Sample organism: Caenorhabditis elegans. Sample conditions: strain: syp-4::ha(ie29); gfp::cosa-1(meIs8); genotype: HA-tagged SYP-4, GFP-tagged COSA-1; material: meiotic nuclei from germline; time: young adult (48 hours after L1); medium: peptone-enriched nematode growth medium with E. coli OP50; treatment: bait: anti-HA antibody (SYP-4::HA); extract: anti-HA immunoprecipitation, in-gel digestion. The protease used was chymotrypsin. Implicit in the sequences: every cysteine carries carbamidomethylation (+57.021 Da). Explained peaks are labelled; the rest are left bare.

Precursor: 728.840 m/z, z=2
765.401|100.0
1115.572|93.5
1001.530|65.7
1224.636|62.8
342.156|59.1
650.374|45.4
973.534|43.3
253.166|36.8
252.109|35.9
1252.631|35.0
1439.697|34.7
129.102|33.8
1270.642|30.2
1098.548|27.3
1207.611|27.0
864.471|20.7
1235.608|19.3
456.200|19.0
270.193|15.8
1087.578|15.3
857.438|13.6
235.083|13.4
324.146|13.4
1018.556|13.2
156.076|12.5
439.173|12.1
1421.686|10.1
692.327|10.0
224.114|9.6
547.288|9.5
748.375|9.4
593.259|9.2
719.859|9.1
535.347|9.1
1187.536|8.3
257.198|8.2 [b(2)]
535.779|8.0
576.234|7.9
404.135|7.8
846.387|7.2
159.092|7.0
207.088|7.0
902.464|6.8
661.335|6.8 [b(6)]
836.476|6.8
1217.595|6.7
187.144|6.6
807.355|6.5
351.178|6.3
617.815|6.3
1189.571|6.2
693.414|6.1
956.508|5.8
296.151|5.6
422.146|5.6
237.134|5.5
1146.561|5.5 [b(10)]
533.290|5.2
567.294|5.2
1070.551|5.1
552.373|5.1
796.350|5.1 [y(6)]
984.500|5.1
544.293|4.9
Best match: KKSAMDKNQDEY [0.90]
Modifications: none
Chemical formula: C60H97N17O23S
Monoisotopic mass: 1455.6664 Da
Backbone bonds with an ion: 3 of 11
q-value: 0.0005
Protein's organism: Caenorhabditis elegans